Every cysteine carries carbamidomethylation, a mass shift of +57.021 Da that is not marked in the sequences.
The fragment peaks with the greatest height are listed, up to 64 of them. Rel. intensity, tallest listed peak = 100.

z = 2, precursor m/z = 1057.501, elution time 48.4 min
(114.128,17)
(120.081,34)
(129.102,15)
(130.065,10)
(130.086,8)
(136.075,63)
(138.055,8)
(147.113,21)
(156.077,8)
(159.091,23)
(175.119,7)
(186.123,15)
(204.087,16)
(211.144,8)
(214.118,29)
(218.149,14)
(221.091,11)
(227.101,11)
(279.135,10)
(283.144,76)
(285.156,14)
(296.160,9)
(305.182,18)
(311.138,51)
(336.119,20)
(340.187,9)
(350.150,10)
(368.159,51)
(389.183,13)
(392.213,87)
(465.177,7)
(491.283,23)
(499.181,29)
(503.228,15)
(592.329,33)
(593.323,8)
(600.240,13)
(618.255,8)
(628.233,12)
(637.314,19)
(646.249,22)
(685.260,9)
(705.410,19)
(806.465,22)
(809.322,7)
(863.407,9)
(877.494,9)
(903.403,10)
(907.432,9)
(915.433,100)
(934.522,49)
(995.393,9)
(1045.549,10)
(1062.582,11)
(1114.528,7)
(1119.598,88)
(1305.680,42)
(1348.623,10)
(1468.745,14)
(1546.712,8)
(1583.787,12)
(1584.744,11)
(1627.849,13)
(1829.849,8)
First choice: not identified
Neutral mass: 2112.987 Da

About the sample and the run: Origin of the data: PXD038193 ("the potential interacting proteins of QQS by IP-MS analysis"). organism=Arabidopsis thaliana. Sample conditions: material: anthers; time: flower stage 12-15; genotype: QQS overexpression (35S:QQS-Flag); extract: anti-FLAG immunoprecipitation. Digested with trypsin. Precursors were fragmented using HCD; instrument: LTQ.